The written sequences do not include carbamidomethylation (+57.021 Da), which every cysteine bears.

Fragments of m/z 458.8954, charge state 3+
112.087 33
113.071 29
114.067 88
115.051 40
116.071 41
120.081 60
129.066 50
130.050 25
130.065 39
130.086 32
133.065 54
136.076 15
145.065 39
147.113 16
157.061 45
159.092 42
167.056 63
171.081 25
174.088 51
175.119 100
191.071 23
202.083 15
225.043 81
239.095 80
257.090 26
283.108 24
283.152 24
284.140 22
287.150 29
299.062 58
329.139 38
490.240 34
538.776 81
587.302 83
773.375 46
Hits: {"NSPFRPWWER": "99%"}
Modifications: none; Molecular formula: C65H87N19O15; Bonds covered: 5 of 9; Precursor neutral mass: 1373.664 Da; Specificity: one end was not made by the enzyme
Interpreted peaks: 112.087 R-NH3 immonium, 120.081 F immonium, 159.092 W immonium, 174.088 a2, 175.119 y1, 202.083 b2, 490.240 y3, 538.776 y7++, 587.302 y8++, 773.375 y5

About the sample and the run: Sample from Rattus norvegicus. Conditions of this sample: method: nanoLC-MS/MS, data-dependent acquisition, label-free. Digestion protease: trypsin.